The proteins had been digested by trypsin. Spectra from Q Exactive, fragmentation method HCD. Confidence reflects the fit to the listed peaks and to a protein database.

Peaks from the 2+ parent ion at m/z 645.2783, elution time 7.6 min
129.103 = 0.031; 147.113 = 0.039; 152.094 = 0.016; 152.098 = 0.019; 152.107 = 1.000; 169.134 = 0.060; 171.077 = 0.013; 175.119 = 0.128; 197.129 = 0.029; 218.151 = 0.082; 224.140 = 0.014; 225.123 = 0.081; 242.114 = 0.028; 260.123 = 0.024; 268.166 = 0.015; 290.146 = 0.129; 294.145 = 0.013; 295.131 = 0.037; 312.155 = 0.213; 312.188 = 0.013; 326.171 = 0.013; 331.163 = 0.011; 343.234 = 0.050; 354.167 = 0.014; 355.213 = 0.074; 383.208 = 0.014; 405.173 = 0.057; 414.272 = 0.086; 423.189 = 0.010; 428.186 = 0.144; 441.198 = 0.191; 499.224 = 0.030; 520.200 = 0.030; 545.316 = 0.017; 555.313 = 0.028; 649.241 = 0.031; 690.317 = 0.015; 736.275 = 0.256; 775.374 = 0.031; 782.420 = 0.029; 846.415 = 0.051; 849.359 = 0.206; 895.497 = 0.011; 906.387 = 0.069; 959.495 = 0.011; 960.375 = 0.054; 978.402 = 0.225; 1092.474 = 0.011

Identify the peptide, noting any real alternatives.
1) DK[Crotonyl]EISEDDDR (prob. 99%)

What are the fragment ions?
175.12: y1, 290.15: y2, 405.17: y3, 520.20: y4, 649.24: y5, 736.28: y6, 849.36: y7, 978.40: y8, 312.16: b2, 441.20: b3, 294.15: b2-18, 295.13: b2-17, 423.19: b3-18, 326.17: internal-K[Crotonyl]E

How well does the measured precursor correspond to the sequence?
Calculated m/z: 645.2782; error: +0.1 ppm.